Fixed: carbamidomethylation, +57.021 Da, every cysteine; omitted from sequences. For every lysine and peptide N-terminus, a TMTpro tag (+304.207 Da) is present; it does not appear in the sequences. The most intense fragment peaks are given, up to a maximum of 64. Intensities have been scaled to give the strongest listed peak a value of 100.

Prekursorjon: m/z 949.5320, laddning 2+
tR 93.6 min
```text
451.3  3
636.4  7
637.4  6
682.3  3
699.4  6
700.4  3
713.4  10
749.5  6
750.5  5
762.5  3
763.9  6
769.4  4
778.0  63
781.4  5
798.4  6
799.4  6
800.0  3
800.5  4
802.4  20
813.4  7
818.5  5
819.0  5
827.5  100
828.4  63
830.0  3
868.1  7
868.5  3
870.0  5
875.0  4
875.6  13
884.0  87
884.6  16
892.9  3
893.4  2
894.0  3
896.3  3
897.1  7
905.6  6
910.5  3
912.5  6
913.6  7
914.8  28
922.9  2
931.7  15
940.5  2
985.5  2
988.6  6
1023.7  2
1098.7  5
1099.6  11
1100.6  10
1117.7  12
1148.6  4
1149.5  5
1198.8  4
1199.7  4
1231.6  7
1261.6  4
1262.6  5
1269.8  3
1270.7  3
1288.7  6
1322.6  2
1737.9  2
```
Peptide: SIAGELLENGHEVLL - 0.99
Calculated monoisotopic mass: 1897.0481 Da
Mass error: +0.7 ppm
Intensity explained: 50%
Bonds covered: 11 of 14
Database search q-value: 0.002
Specificity: one end was not made by the enzyme
Residues whose order the peaks leave open: S1-A3, G4-E5
Peak annotations: y7 at 781.4, y8 at 910.5, y9 at 1023.7, y12 at 1322.6, b5 at 762.5, b6 at 875.6, b7 at 988.6, b8 at 1117.7, b9 at 1231.6, b10 at 1288.7, b11++ at 713.4, b12++ at 778.0, b13++ at 827.5, b14++ at 884.0, y8-NH3 at 893.4, b8-H2O at 1099.6, prec-H2O++ at 940.5

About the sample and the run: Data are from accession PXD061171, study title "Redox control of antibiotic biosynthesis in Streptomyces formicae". Organism(s): Streptomyces formicae. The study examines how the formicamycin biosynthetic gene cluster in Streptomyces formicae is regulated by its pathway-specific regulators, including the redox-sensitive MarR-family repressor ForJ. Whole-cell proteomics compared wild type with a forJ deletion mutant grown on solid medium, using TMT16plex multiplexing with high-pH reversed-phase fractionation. The sample: material: whole-cell biomass; medium: SFM agar; time: 5 days growth. Proteins were cut into peptides with trypsin. Instrument = Orbitrap Eclipse; fragmentation = CID. Expect fragment mass errors of up to 0.5 m/z.